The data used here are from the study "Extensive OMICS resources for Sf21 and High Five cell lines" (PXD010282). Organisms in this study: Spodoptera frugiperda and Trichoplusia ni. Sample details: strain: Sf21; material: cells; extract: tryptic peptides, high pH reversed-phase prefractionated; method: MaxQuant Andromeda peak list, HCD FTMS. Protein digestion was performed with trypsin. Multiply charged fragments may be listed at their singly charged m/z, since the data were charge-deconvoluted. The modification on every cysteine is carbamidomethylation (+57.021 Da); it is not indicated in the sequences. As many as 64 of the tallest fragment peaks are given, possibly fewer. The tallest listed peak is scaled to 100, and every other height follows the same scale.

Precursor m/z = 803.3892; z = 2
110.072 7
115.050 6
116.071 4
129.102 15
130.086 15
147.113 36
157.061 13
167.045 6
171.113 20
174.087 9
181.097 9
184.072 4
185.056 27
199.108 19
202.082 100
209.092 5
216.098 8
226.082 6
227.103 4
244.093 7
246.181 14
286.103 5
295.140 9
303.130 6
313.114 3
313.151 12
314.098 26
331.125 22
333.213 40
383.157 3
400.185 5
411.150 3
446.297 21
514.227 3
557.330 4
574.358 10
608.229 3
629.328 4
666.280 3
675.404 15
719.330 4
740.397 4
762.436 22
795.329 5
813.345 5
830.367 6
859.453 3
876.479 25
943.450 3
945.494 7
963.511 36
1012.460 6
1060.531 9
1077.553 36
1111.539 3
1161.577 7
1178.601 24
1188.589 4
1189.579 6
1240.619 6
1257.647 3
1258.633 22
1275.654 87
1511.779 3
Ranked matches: {"SNEPTNSNSTQLSVK": 0.99}
Mass error: -0.2 ppm; Matched intensity: 88%; Bond coverage: 13 of 14; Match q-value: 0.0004; From protein: Immunoglobulin-binding protein 1 (LOC118270875, A0A9R0D6U0); Residues: 43-57
Fragment annotation:
- y1-H2O, 129.10
- y1-NH3, 130.09
- y1, 147.11
- PT-CO internal, 171.11
- a2, 174.09
- PT-H2O internal, 181.10
- b2-H2O, 184.07
- b2-NH3, 185.06
- PT internal, 199.11
- b2, 202.08
- EP-H2O internal, 209.09
- TN internal, 216.10
- NE-H2O internal, 226.08
- EP internal, 227.10
- NE internal, 244.09
- y2, 246.18
- PTN-H2O internal, 295.14
- a3, 303.13
- b3-H2O, 313.11
- PTN internal, 313.15
- b3-NH3, 314.10
- b3, 331.13
- y3, 333.21
- PTNS internal, 400.19
- b4-NH3, 411.15
- y4, 446.30
- PTNSN internal, 514.23
- y5-NH3, 557.33
- y5, 574.36
- y12-H2O^2, 629.33
- y6, 675.40
- y7, 762.44
- y8-NH3, 859.45
- y8, 876.48
- y9-H2O, 945.49
- y9, 963.51
- y10-NH3, 1060.53
- y10, 1077.55
- y11-NH3, 1161.58
- y11, 1178.60
- y12-H2O, 1257.65
- y12-NH3, 1258.63
- y12, 1275.65